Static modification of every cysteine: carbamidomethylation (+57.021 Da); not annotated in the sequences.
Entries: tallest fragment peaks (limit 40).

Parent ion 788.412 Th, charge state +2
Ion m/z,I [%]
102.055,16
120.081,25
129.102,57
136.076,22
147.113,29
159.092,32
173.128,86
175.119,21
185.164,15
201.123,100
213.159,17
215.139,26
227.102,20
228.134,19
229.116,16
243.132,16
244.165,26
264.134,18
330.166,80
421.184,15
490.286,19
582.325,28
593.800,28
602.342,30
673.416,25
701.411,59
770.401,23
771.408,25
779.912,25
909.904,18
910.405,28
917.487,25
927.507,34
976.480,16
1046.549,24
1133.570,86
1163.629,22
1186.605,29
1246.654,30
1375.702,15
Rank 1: SLEISEENLATIEK - 0.99
Molecular formula: C67H114N16O27 | Calculated monoisotopic mass: 1574.8039 Da | Cleavages seen: 7 of 13 | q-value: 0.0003 | Precursor neutral mass: 1574.809 Da
What each peak is:
- 147.113: y1
- 490.286: y4
- 917.487: y8
- 1046.549: y9
- 1133.570: y10
- 1246.654: y11
- 1375.702: y12
- 201.123: b2
- 330.166: b3
- 129.102: y1-H2O
- 173.128: a2
- 102.055: immonium E
Probably mixed in: RGVAAFVPEWNAENCIQCNK (3+), giving y3 421.184, b6 602.342, b7 701.411, b9 927.507

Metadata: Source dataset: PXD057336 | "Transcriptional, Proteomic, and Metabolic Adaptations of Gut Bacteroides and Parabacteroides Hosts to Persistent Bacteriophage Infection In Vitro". Proteolysis was carried out with trypsin. Instrument: Orbitrap Exploris 480 (fragmentation by HCD).